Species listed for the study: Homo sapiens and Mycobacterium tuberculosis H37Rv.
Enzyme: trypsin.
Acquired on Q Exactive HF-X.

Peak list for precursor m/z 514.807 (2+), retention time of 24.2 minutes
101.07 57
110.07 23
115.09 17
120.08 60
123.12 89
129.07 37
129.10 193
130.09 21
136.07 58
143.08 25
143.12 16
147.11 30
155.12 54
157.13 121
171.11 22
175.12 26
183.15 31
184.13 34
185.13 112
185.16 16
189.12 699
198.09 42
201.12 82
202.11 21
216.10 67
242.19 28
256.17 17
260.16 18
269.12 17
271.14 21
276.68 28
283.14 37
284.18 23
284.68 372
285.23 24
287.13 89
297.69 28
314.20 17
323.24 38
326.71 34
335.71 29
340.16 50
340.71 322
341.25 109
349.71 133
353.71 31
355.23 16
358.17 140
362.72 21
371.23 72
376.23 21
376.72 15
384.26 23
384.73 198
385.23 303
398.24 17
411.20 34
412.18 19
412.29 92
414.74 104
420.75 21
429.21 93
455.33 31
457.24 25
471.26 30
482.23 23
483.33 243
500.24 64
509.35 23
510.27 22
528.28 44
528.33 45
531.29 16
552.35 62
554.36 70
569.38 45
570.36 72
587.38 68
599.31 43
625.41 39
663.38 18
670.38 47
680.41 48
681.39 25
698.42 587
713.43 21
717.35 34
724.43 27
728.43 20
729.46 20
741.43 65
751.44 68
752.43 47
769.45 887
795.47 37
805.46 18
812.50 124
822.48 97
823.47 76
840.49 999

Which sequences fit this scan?
KLVAASQAALG
Estimated probability: 99%

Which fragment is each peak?
* 101.07 = imm(Q)
* 115.09 = int(AA-CO)
* 143.08 = int(AA)
* 157.13 = int(AL-CO)
* 171.11 = y2-H2O
* 185.13 = int(AL)
* 189.12 = y2
* 198.09 = int(SQ-H2O)
* 216.10 = int(SQ)
* 242.19 = b2
* 256.17 = int(AAL)
* 260.16 = y3
* 269.12 = int(ASQ-H2O)
* 271.14 = int(QAA)
* 276.68 = b6-H2O 2+
* 287.13 = int(ASQ)
* 323.24 = b3-H2O
* 340.71 = b7-H2O 2+
* 341.25 = b3
* 349.71 = b7 2+
* 355.23 = int(LVAA)
* 358.17 = int(AASQ)
* 376.23 = b8-H2O 2+
* 376.72 = b8-NH3 2+
* 385.23 = b8 2+
* 412.29 = b4
* 420.75 = b9 2+
* 455.33 = a5
* 483.33 = b5
* 528.28 = y6-H2O
* 552.35 = b6-H2O
* 570.36 = b6
* 680.41 = b7-H2O
* 681.39 = b7-NH3
* 698.42 = b7
* 751.44 = b8-H2O
* 752.43 = b8-NH3
* 769.45 = b8
* 812.50 = a9
* 822.48 = b9-H2O
* 823.47 = b9-NH3
* 840.49 = b9

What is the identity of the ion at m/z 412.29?
m/z 412.29 is labelled b4, which refers to the first 4 residues (KLVA), charge 1+.